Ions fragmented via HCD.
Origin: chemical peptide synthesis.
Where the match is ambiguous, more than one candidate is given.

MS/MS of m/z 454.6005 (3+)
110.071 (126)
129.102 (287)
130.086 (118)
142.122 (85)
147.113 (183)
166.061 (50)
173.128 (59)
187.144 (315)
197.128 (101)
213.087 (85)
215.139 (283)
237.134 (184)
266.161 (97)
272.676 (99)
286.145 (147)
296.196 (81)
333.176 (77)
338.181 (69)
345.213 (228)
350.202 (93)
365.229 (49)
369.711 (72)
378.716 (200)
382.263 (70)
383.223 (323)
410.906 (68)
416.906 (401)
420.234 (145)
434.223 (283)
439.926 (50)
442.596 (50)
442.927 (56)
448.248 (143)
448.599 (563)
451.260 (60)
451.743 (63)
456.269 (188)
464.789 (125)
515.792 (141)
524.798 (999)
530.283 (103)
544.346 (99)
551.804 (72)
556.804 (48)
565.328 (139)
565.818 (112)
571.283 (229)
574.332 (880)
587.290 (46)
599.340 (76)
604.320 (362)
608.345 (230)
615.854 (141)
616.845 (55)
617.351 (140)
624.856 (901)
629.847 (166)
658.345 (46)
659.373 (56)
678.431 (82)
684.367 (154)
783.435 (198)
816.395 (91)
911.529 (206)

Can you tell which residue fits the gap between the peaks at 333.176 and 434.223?
The match is threonine (T): gap 101.047, residue mass 101.048.

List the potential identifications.
LTVHKVIHTGEK
Match confidence: almost certain, 99%
Close rivals: none

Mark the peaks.
110.071 [immonium H] | 129.102 [y1-H2O+] | 130.086 [y1-NH3+] | 147.113 [y1+] | 187.144 [a2+] | 197.128 [b2-H2O+] | 215.139 [b2+] | 237.134 [internal VH] | 266.161 [internal HK] | 286.145 [y5++] | 296.196 [b3-H2O+] | 333.176 [y3+] | 338.181 [internal TVH] | 350.202 [y9+++] | 365.229 [internal VHK] | 383.223 [y10+++] | 416.906 [y11+++] | 434.223 [y4+] | 448.599 [parent-H2O+++] | 456.269 [y8++] | 464.789 [b8++] | 515.792 [y9-H2O++] | 524.798 [y9++] | 565.328 [y10-H2O++] | 565.818 [y10-NH3++] | 571.283 [y5+] | 574.332 [y10++] | 599.340 [b11-H2O++] | 608.345 [b11++] | 615.854 [y11-H2O++] | 624.856 [y11++] | 678.431 [b6+] | 684.367 [y6+] | 783.435 [y7+] | 911.529 [y8+]
Probably co-isolated: LRYGNPDAKPTK (3+, m/z 453.92): 345.213 [y3+] | 544.346 [y5+] | 604.320 [b5+] | 659.373 [y6+] | 816.395 [b7+]